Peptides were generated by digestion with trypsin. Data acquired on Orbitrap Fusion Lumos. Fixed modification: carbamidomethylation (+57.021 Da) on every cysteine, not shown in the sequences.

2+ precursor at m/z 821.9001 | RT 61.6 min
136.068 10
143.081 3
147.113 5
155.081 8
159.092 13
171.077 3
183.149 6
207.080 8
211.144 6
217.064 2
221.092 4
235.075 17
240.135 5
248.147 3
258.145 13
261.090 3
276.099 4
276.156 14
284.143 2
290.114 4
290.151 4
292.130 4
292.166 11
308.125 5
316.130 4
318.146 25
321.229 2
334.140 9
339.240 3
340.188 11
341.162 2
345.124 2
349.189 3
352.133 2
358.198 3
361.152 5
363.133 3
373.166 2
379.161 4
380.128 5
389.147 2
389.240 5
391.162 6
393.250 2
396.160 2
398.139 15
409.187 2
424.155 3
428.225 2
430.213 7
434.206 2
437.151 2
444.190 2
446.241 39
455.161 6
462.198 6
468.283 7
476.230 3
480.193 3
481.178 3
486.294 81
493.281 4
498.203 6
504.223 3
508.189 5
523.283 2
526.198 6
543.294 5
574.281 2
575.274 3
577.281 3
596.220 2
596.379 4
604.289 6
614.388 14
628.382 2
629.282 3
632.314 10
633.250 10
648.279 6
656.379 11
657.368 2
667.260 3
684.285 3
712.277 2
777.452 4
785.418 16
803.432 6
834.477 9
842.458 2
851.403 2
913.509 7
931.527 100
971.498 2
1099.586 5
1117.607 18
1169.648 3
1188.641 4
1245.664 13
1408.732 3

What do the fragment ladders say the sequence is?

The precursor's neutral mass is 1641.786 Da, given m/z 821.9001 and charge 2+.

Here is the y series, read from the C-terminus and starting from water plus a proton (19.018):
y1 147.113: +128.095 = K
y2 276.156: +129.043 = E
y3 389.240: +113.084 = L/I
y4 486.294: +97.054 = P
y5 614.388: +128.094 = K
y6 777.452: +163.064 = Y
y7 834.477: +57.025 = G
y8 931.527: +97.050 = P
y9 1117.607: +186.080 = W
y10 1188.641: +71.034 = A
y11 1245.664: +57.023 = G
y12 1408.732: +163.068 = Y
The whole peptide (MH+) lies 234.06 above the last y ion, matching maybe M(+15.99) + S; order not shown

b ions read from the N-terminal end; the starting point is a proton (1.007):
b2 235.075: +234.068 = maybe M(+15.99) + S; order not shown
b3 398.139: +163.064 = Y
b4 455.161: +57.022 = G
b5 526.198: +71.037 = A
b6 712.277: +186.079 = W

Sequence with mass gaps: [234.068]YGAWPGYKPLEK. L is written for L/I.

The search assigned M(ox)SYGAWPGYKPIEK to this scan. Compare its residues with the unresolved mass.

234.068 Da is M(ox)S, whose residues add up to 234.067.
Peptide mass: 1641.786 Da (calculated).

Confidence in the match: firm
Assigned peaks:
931.53 → y8
486.29 → y4
446.24 → int. PGYK
318.15 → int. PGY
1117.61 → y9
235.08 → b2
398.14 → b3
614.39 → y5
276.16 → y2
1245.66 → y11
159.09 → Imm-W
258.15 → y2-H2O
340.19 → int. PIE
656.38 → int. PGYKPI
292.17 → int. YK
834.48 → y7
334.14 → b3-CH4SO
207.08 → a2
155.08 → int. PG
468.28 → y4-H2O
913.51 → y8-H2O
455.16 → b4
526.20 → b5
183.15 → int. PI-CO
211.14 → int. PI
648.28 → b6-CH4SO
498.20 → a5
391.16 → b4-CH4SO
462.20 → b5-CH4SO
1099.59 → y9-H2O
308.13 → int. SYG
389.24 → y3
147.11 → y1
508.19 → b5-H2O
543.29 → int. PGYKP
380.13 → b3-H2O
292.13 → int. YGA
379.16 → int. SYGA
221.09 → int. YG
777.45 → y6
596.38 → y5-H2O
290.11 → int. SYG-H2O
1188.64 → y10
1408.73 → y12
504.22 → int. WPGY
684.29 → a6
349.19 → int. GYK
339.24 → int. KPI
171.08 → b2-CH4SO
712.28 → b6
284.14 → int. WP
437.15 → b4-H2O
341.16 → int. WPG
217.06 → b2-H2O